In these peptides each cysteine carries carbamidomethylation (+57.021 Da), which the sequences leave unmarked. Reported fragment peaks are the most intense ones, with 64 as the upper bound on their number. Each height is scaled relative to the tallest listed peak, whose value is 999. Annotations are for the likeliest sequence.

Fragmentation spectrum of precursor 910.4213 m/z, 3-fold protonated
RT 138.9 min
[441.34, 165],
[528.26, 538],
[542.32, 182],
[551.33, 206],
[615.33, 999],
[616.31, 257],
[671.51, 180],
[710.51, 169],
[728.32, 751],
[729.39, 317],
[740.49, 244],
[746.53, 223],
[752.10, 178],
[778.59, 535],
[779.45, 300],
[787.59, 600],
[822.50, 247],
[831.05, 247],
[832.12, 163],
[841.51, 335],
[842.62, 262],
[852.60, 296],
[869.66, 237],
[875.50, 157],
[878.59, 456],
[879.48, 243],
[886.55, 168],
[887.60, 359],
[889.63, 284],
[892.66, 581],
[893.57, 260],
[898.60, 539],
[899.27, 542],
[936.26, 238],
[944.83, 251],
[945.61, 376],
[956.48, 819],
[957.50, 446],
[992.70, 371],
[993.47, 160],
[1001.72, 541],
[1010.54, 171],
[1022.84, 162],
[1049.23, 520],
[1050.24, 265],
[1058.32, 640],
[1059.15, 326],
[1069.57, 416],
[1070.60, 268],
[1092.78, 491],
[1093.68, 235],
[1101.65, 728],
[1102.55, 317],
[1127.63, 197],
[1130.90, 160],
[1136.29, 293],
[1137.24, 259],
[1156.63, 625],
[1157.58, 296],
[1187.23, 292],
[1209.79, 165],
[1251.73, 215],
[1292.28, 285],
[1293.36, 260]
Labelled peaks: {"y5": 615.33, "y8": 956.48, "y6": 728.32, "b21^2": 1101.65, "b20^2": 1058.32, "y10": 1156.63, "b15^2": 787.59, "b19^2": 1001.72, "y4": 528.26, "b17-H2O^2": 878.59, "y8 M+1": 957.50, "y9": 1069.57, "b17^2": 887.60, "y7": 841.51, "y6 M+1": 729.39, "y10 M+1": 1157.58, "y21^2": 1187.23, "b24^2": 1292.28, "y9 M+1": 1070.60, "y5 M+1": 616.31, "b18^2": 944.83, "b16^2": 831.05, "y12^2": 671.51, "b14^2": 752.10, "y3": 441.34}
Top hit: EVGAGEKPENDDFNASLDILSSFM[+15.9949]K
Conf.: 99%
Calculated monoisotopic mass: 2728.2538 Da | Explained intensity: 50% | Backbone bonds with an ion: 12 of 24 | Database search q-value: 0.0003 | Protein: Uncharacterized protein (CGI_10018996, K1RWS4) | Location: 290-314 | Species: Magallana gigas | Precursor neutral mass: 2728.242 Da | Stretches of unproven order: E1-A4, G5-F13, F23-M24

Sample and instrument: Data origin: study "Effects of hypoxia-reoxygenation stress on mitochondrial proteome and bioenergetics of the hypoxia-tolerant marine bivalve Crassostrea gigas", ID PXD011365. The sample was sourced from Magallana gigas. Conditions of this sample: material: gill mitochondria; extract: phosphoprotein-enriched mitochondrial proteins. Digestion was done with trypsin. Which fragmentation method? CID. Low-resolution MS/MS; allow 0.5 m/z on fragment masses.